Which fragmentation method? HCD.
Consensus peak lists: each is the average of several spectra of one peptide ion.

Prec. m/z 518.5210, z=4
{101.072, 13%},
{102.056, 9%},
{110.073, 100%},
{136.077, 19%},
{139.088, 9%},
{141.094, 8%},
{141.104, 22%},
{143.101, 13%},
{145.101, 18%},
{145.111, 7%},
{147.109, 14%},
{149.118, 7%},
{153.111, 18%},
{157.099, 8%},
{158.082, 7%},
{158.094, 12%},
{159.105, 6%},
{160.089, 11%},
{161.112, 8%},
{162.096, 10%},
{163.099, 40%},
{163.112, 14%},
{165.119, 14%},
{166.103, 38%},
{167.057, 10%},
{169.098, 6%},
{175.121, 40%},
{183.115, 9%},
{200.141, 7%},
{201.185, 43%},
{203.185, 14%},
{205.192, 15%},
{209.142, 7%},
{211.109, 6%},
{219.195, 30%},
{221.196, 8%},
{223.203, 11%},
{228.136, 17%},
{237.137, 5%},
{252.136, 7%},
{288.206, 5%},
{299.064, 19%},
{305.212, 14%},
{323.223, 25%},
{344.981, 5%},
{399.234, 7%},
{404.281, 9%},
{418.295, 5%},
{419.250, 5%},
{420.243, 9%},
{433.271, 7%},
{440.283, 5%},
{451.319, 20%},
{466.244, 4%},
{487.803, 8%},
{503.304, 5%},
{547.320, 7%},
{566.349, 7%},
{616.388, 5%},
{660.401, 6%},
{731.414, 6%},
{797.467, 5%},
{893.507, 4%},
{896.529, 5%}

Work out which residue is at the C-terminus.
Arginine, R.

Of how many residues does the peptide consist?
The peptide is 15 residues long.

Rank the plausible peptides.
* [iTRAQ8plex]-QNLHVHVEASGEQYR | 0.99

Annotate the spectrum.
- 101.072: imm. Q
- 102.056: imm. E
- 110.073: imm. H
- 136.077: imm. Y
- 158.094: y1-NH3+
- 175.121: y1+
- 305.212: intact tag
- 399.234: b4++
- 433.271: b1+
- 466.244: y3+
- 547.320: b2+
- 660.401: b3+
- 797.467: b4+
- 896.529: b5+

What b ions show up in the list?
b1, b2, b3, b4 and b5.